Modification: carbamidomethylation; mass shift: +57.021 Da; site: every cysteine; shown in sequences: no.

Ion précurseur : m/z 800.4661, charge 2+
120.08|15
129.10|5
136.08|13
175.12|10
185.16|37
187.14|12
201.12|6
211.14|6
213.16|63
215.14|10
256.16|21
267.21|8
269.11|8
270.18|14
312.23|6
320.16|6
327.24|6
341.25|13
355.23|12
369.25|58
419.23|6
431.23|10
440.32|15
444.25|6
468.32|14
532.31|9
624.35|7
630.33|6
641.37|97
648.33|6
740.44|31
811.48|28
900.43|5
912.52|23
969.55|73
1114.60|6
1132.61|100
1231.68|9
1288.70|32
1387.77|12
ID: IVVGVYGTAVPIGAQR
Posterior probability: 99%
Other candidates: n/a
PTMs: none | Elemental formula: C73H122N20O20 | Precursor mass error: +2.0 ppm | Matched intensity: 86% | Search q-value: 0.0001 | Protein match: PPIase cyclophilin-type domain-containing protein (Mp_6g17300, A0AAF6BSZ6) | Taxon: Marchantia polymorpha
Ions assigned: 175.12 (y1 +R); 431.23 (y4 +GAQ); 641.37 (y6 +PI); 740.44 (y7 +V); 811.48 (y8 +A); 912.52 (y9 +T); 969.55 (y10 +G); 1132.61 (y11 +Y); 1231.68 (y12 +V); 1288.70 (y13 +G); 1387.77 (y14 +V); 213.16 (b2 +IV); 312.23 (b3 +V); 369.25 (b4 +G); 468.32 (b5 +V); 624.35 (y6-NH3); 1114.60 (y11-H2O); 185.16 (a2); 341.25 (a4); 440.32 (a5); 211.14 (internal-PI); 256.16 (internal-VVG); 320.16 (internal-GVY); 355.23 (internal-VVGV); 419.23 (internal-VGVY); 136.08 (immonium Y)

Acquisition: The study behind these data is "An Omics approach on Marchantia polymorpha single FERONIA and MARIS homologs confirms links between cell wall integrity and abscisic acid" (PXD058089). Sample: Marchantia polymorpha. The study compares Marchantia polymorpha knock-down mutants of the FERONIA homolog (Mpfer-1) and the MARIS homolog (Mpmri-1) with wild-type Tak-1 and Tak-2 by transcriptomics and proteomics. It asks how these cell wall integrity components regulate defense and abscisic acid responses. Sample details: run type: fraction series; material: thallus with rhizoids; pooled conditions: Tak-1, Tak-2, Mpfer-1, Mpmri-1; extract: strong cation exchange fractionation; fraction: SCX fraction 5. Proteins were digested with trypsin. Tandem mass spectra were obtained on Q Exactive Plus by means of HCD fragmentation.